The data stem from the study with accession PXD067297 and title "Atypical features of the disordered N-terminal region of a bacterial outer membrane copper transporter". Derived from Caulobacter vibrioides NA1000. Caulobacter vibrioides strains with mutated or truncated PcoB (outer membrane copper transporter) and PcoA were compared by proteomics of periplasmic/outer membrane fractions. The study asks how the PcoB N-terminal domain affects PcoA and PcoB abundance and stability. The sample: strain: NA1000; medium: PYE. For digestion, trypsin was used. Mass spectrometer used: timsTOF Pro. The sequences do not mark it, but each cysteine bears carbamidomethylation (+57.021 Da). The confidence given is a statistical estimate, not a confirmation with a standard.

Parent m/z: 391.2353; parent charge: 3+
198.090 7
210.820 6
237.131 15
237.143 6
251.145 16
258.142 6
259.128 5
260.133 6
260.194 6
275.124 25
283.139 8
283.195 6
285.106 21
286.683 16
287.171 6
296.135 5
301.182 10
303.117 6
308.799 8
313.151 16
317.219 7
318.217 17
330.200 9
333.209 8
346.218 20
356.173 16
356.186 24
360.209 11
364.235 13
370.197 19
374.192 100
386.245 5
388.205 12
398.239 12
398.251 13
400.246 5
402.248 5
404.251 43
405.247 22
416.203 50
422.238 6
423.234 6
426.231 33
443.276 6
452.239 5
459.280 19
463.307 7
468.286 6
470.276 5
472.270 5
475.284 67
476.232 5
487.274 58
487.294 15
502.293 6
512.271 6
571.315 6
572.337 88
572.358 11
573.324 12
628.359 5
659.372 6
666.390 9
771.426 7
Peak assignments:
y2: 260.194
y3: 317.219
y4: 404.251
y5: 475.284
y6: 572.337
y9++: 468.286
b2: 237.131
b3: 374.192
b4: 487.274
y4-H2O: 386.245
y9-H2O++: 459.280
b3-H2O: 356.186
internal-SGL: 258.142
internal-HH: 275.124
internal-PASG: 313.151
internal-HLL: 364.235
internal-HHL: 388.205
internal-PASGL: 426.231
Peptide call: VHHLLPASGLK (very strong, 99%)
Formula: C54H90N16O13; Theoretical neutral mass: 1170.6873 Da; Precursor error: -2.8 ppm; Intensity explained: 54%; Bonds covered: 8 of 10; From protein: prephenate dehydratase (CCNA_03028, A0A0H3CAK0); Protein positions: 66-76; Measured neutral mass: 1170.684 Da; Order not shown by the fragments: V1-H2, L10-K11